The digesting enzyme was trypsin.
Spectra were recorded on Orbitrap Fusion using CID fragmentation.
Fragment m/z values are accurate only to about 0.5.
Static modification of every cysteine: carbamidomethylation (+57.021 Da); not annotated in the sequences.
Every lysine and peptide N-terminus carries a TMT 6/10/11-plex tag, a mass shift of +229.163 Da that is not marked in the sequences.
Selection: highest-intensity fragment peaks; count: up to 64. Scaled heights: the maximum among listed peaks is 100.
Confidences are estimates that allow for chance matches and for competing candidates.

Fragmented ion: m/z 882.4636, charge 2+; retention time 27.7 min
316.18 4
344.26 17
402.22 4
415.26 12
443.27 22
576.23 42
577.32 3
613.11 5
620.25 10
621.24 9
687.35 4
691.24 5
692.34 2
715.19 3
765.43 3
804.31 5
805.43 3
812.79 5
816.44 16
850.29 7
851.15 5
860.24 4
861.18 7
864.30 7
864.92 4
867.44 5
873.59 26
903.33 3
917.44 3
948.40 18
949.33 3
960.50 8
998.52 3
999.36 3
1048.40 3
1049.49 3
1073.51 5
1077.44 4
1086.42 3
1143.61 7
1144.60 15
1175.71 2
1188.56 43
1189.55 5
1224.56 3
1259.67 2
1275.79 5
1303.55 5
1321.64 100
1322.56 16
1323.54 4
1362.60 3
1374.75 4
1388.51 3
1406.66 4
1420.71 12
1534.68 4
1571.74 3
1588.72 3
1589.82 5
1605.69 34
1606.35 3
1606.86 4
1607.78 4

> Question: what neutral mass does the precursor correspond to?
Using (m/z − 1.00728) × 2, the mass is 1762.913 Da.

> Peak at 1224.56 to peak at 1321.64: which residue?
gap=97.08; residue=proline (P); residue mass=97.05

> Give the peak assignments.
| m/z | ion |
|---|---|
| 576.23 | y6 |
| 691.24 | y7 |
| 804.31 | y8 |
| 948.40 | y10 |
| 1077.44 | y11 |
| 1224.56 | y12 |
| 1321.64 | y13 |
| 1420.71 | y14 |
| 344.26 | b1 |
| 443.27 | b2 |
| 687.35 | b4 |
| 816.44 | b5 |
| 903.33 | b6 |
| 960.50 | b7 |
| 1073.51 | b8 |
| 1188.56 | b9 |
| 1374.75 | b11 |
| 1589.82 | b14 |
| 1303.55 | y13-18 |
| 1571.74 | b14-18 |
| 415.26 | a2 |
| 873.59 | precursor-18^2 |
| 577.32 | y6 iso1 |
| 692.34 | y7 iso1 |
| 949.33 | y10 iso1 |
| 1189.55 | b9 iso1 |
| 1322.56 | y13 iso1 |

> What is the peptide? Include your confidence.
NVPFESGIDSVGSAR (confidence 99%)

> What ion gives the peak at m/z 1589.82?
Identity of m/z 1589.82: b14 - the first 14 residues (NVPFESGIDSVGSA), charge 1+.